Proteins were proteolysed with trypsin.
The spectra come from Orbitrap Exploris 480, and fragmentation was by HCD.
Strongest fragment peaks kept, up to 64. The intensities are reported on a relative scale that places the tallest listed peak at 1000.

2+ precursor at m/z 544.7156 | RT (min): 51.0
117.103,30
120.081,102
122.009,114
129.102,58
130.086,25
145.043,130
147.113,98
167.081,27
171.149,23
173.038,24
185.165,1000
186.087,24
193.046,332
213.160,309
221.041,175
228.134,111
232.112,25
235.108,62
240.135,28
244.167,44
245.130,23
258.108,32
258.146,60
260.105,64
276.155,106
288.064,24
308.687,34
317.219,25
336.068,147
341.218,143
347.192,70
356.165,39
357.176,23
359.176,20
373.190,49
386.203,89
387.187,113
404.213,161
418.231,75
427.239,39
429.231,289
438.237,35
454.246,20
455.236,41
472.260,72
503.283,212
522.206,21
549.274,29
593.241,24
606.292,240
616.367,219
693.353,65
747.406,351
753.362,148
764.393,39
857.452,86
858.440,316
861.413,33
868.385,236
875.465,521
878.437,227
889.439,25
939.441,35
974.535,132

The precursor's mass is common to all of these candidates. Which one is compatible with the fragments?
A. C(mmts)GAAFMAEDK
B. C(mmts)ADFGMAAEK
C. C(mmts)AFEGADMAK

B; C(mmts)ADFGMAAEK. Matched ions (b and y): 2 for A, 10 for B and 4 for C.

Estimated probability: 99%
Assigned peaks:
- a(2), 193.046
- y(6), 606.292
- y(8), 868.385
- b(2), 221.041
- y(7), 753.362
- b(3), 336.068
- a(1), 122.009
- y(2), 276.155
- Imm-F, 120.081
- y(1), 147.113
- y(4), 418.231
- y(3), 347.192
- internal GMA, 260.105
- y(2)-H2O, 258.146
- y(1)-H2O, 129.102
- y(5), 549.274
- y(1)-NH3, 130.086
Further peaks fit a co-eluting peptide: IVQMLVQEK, 2+, precursor 544.31. Ions: b(2) 213.160, b(3) 341.218, y(3) 404.213, b(4) 472.260, y(4) 503.283, y(5) 616.367, y(6) 747.406, y(7) 875.465, y(8) 974.535